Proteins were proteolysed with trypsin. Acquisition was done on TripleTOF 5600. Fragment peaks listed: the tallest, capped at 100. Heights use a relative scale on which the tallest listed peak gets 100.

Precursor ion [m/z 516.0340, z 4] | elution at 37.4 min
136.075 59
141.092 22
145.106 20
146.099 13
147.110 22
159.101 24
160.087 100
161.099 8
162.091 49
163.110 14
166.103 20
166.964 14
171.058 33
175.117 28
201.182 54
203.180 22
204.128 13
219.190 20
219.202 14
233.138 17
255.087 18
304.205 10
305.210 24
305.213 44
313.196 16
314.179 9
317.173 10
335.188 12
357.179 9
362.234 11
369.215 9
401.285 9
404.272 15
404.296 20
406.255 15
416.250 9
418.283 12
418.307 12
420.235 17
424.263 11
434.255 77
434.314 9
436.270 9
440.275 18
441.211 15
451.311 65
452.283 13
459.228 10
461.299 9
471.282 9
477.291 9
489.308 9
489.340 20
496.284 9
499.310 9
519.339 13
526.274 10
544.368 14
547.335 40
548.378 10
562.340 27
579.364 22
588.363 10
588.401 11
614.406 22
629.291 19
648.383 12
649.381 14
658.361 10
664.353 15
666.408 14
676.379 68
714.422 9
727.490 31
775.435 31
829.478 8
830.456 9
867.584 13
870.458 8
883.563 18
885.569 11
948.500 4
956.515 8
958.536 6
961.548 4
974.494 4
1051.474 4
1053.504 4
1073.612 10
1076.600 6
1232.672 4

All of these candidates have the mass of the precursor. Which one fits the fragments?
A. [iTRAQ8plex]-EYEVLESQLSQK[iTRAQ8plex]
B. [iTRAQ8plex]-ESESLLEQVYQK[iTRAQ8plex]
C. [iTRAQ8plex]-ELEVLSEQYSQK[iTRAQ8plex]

Select C ([iTRAQ8plex]-ELEVLSEQYSQK[iTRAQ8plex]). Matched b and y ions per candidate: 3 for A, 2 for B and 8 for C.

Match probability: 0.99
Peak annotations: 434.255 b1 | 676.379 b3 | 451.311 y1 | 136.075 Y immonium | 305.213 intact tag | 547.335 b2 | 775.435 b4 | 562.340 y2-NH3 | 406.255 a1 | 649.381 y3-NH3 | 666.408 y3 | 519.339 a2 | 648.383 a3 | 658.361 b3-H2O | 829.478 y4 | 1232.672 b8